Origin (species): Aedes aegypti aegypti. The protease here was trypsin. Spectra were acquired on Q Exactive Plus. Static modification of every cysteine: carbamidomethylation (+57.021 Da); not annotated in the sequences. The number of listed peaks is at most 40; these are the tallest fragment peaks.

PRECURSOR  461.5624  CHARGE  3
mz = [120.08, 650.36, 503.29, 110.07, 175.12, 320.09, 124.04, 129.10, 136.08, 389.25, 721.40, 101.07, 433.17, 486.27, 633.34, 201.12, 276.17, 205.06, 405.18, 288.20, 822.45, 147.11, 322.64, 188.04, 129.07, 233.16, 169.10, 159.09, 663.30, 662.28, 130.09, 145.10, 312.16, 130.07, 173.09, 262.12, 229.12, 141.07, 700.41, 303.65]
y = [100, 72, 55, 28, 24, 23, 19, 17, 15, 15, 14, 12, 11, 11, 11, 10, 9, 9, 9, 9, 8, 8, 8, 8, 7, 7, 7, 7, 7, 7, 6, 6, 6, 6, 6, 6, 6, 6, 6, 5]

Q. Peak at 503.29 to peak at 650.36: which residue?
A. Gap: 147.07 | Match: phenylalanine (F) | Residue mass: 147.07

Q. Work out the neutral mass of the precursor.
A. It comes to 1381.665 Da, via (m/z − 1.00728) × 3.

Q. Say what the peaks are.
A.
immonium F	120.08
y5+	650.36
y4+	503.29
y1+	175.12
b3+	320.09
y3+	389.25
y6+	721.40
immonium Q	101.07
b4+	433.17
y4-NH3+	486.27
y5-NH3+	633.34
internal DL-CO	201.12
b2+	205.06
a4+	405.18
y2+	288.20
y7+	822.45
b6+	662.28
internal TA-CO	145.10
internal TA	173.09
internal FN	262.12
internal DL	229.12
b2-CH4SO+	141.07

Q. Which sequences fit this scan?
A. {"GM(ox)DLQTAFNTLR": 0.99}

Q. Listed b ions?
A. b2, b3, b4 and b6.